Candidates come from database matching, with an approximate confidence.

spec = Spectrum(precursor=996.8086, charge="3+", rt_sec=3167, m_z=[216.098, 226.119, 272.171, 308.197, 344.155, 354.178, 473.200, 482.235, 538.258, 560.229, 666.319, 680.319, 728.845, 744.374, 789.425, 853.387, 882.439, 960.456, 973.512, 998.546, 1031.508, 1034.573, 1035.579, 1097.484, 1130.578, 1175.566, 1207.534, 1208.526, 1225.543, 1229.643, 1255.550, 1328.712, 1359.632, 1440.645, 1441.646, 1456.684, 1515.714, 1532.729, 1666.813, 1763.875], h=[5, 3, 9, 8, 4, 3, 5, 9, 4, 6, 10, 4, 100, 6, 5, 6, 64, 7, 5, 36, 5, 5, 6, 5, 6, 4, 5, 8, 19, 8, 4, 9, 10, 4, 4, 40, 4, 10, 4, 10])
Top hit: SQQESPSPQQQPPLPPSSQSEGMGQVPR (fairly confident)
Modified residues: none
Theoretical neutral mass: 2987.4043 Da
Mass error: -0.1 ppm
Share of listed intensity explained: 77%
Bond coverage: 12 of 27
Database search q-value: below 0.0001
Explained peaks: 728.845 is y14++ | 882.439 is y17++ | 1456.684 is y14 | 1225.543 is b11 | 1532.729 is b14 | 666.319 is internal PSPQQQ | 1359.632 is y13 | 1763.875 is y17 | 272.171 is y2 | 482.235 is internal PQQQ | 308.197 is internal PPL | 1208.526 is b11-NH3 | 960.456 is y9 | 744.374 is y7 | 560.229 is b5 | 1097.484 is b10 | 1207.534 is b11-H2O | 473.200 is b4 | 216.098 is b2 | 1515.714 is b14-NH3 | 1666.813 is y16 | 538.258 is internal PSPQQ | 344.155 is b3 | 680.319 is y13++ | 354.178 is internal PQQ | 226.119 is internal PQ

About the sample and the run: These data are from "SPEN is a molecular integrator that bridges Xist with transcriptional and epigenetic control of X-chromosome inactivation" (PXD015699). Source organism: Mus musculus. The study asks how the Xist-binding protein SPEN mediates gene silencing during X-chromosome loss of activity in mouse embryos and embryonic stem cells. Proteomics after GFP-trap pull-down from nuclear extracts was used to identify protein partners of SPEN's SPOC domain. Conditions of this sample: material: nuclear extract; extract: GFP-trap immunoprecipitate. The peptides come from proteins digested with trypsin. Spectra were recorded on Q Exactive HF-X using HCD fragmentation.